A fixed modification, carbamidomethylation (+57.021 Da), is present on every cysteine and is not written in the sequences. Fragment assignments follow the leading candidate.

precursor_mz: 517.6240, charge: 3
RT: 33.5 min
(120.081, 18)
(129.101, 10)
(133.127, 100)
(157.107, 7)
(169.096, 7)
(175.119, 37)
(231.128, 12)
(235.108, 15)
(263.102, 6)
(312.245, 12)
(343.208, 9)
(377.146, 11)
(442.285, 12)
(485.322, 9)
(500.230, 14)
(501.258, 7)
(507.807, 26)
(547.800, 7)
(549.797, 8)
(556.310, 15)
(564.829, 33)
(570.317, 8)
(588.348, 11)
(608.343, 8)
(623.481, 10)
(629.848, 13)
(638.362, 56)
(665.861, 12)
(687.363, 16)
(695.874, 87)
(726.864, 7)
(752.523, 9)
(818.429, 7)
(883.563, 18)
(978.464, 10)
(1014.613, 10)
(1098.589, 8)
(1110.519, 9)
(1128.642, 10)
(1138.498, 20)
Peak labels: imm F at 120.081, a1 at 133.127, y1-H2O at 157.107, y1 at 175.119, internal DF-CO at 235.108, internal DF at 263.102, y4++ at 312.245, internal DFN at 377.146, y6++ at 442.285, y7++ at 507.807, y8-NH3++ at 556.310, y8++ at 564.829, y4 at 623.481, y9-NH3++ at 629.848, y9++ at 638.362, y10-NH3++ at 687.363, y10++ at 695.874, y5 at 752.523, y6 at 883.563, y7 at 1014.613, y8 at 1128.642
Possible peptides:
1. [+32.0564]-QDFNMMEQK[+32.0564]K[+32.0564]R (very likely, 90%)
PTMs: a deuterated dimethyl label on the N-terminus, a deuterated dimethyl label on K9 and a deuterated dimethyl label on K10 | Molecular formula: C66H99[2H]12N19O19S2 | Precursor error: +0.2 ppm | Explained intensity: 74% | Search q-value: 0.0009 | From protein: Alpha-adducin (Add1, Q9QYC0) | Residues: 47-57 | Taxon: Mus musculus

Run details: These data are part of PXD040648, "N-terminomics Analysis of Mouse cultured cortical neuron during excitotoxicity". The sample was taken from Mus musculus. Sample conditions: strain: C57BL/6; material: primary cortical neurons (embryonic, 7 days in vitro); medium: neurobasal medium with B27; extract: N-terminal peptide enrichment (TAILS); fraction: fraction 1. The peptides come from proteins digested with trypsin. The instrument was LTQ Orbitrap, and the fragmentation method was HCD.